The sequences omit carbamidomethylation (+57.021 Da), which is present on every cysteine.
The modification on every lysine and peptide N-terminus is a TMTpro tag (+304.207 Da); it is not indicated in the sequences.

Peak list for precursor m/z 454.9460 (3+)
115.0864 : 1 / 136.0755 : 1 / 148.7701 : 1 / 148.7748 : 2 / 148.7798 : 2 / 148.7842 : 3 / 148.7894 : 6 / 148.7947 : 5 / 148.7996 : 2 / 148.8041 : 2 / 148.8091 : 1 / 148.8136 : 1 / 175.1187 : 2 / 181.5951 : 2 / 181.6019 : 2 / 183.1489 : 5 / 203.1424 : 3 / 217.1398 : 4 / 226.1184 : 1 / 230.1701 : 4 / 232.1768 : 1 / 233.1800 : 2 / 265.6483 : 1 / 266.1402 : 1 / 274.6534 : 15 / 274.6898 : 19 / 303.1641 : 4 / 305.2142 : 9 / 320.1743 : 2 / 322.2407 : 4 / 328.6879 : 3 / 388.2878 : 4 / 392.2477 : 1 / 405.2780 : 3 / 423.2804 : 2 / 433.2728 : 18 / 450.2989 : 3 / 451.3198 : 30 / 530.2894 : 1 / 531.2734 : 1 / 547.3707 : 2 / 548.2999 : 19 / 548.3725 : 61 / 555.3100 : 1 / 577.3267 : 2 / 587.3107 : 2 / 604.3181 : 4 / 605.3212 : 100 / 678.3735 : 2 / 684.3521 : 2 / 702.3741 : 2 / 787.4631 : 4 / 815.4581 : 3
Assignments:
274.6898  y2 2+
305.2142  cleaved tag
405.2780  a1
433.2728  b1
451.3198  y1
530.2894  b2-H2O
531.2734  b2-NH3
548.2999  b2
548.3725  y2
577.3267  a3
587.3107  b3-H2O
605.3212  b3
702.3741  b4
787.4631  a5
815.4581  b5
Match: QDGPLPK (confidence 0.99)
PTMs: only the fixed ones; Formula: C49[13C]14H105N11[15N]4O17; Precursor error: -0.2 ppm; Intensity explained: 73%; Bonds covered: 6 of 6; Taxon: Mus musculus; Residues whose order the peaks leave open: none

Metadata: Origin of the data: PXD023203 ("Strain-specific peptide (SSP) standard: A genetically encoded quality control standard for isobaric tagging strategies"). The sample was obtained from Mus musculus. Peptides were generated by digestion with trypsin. MS instrument: Orbitrap Eclipse | fragmentation: HCD.